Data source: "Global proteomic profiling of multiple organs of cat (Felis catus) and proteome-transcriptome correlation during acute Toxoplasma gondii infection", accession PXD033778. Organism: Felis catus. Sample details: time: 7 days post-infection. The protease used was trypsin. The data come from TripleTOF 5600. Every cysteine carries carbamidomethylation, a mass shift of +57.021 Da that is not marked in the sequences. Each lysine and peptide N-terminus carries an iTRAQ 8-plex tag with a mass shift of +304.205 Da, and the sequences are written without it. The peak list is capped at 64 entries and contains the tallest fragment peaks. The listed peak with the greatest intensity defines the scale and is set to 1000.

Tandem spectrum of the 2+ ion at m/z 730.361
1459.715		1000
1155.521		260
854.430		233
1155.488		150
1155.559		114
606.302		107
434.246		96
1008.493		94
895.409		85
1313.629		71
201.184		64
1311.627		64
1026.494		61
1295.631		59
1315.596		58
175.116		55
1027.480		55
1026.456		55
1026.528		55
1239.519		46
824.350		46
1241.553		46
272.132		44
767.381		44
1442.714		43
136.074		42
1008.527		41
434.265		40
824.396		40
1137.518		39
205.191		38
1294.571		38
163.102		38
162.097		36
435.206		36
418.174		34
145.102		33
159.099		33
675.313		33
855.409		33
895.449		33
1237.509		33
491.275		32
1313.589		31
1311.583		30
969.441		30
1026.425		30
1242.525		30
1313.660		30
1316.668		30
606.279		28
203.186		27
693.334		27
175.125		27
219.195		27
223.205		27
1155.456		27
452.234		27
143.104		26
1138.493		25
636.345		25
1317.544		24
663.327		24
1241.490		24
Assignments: 136.074 [imm(Y)], 175.116 [y1], 272.132 [y2-17], 491.275 [b2], 606.302 [b3], 636.345 [y5], 693.334 [b4], 767.381 [y6], 895.409 [b6], 969.441 [y8], 1008.493 [b7], 1026.456 [y9], 1459.715 [prec]
First choice: EGDSMALYNR
ID confidence: firm
Elemental formula: C54[13C]7H98N17[15N]O21S; Monoisotopic mass: 1458.7080 Da; Matched intensity: 39%; Backbone bonds with an ion: 8 of 9; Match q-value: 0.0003; Taxon: Felis catus; Neutral mass: 1458.707 Da